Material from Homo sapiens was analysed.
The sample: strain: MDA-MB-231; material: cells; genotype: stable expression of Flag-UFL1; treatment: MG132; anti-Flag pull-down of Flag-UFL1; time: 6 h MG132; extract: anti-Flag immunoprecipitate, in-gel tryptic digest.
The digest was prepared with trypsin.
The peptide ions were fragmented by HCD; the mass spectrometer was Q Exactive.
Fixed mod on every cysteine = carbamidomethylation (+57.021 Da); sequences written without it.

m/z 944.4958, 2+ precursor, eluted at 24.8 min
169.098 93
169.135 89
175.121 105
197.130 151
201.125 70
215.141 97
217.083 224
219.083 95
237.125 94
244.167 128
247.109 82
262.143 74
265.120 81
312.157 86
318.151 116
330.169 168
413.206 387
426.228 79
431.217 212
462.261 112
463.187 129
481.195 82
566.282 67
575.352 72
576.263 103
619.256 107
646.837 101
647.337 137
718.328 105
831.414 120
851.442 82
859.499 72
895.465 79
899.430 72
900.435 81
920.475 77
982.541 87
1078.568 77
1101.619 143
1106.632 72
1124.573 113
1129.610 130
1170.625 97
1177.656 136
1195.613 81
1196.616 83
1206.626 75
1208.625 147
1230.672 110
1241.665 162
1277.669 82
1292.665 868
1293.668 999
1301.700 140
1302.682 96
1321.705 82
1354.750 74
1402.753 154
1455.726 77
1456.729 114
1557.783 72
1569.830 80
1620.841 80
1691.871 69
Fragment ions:
| m/z | ion |
|---|---|
| 175.12 | y1 +R |
| 859.50 | y7 |
| 1101.62 | y9 +EL |
| 1230.67 | y10 +E |
| 1301.70 | y11 +A |
| 1402.75 | y12 +T |
| 1620.84 | y14 +SM |
| 1691.87 | y15 +A |
| 197.13 | b2 +VP |
| 169.14 | a2 |
Possible identities:
#1 VPASMTAEELTLEILDR	0.90
Chemical formula: C81H138N20O29S; Monoisotopic mass: 1886.9659 Da; Explained intensity: 13%; Bonds covered: 8 of 16; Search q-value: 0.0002; Protein's organism: Homo sapiens; Neutral mass: 1886.977 Da
Probable co-eluting peptide: TDITYPAGFMDVISIDK (2+, m/z 943.47): b2 217.08, y2 262.14, b3 330.17, b4 431.22, y4 462.26, y10 1124.57, y11 1195.61, y12 1292.67, y13 1455.73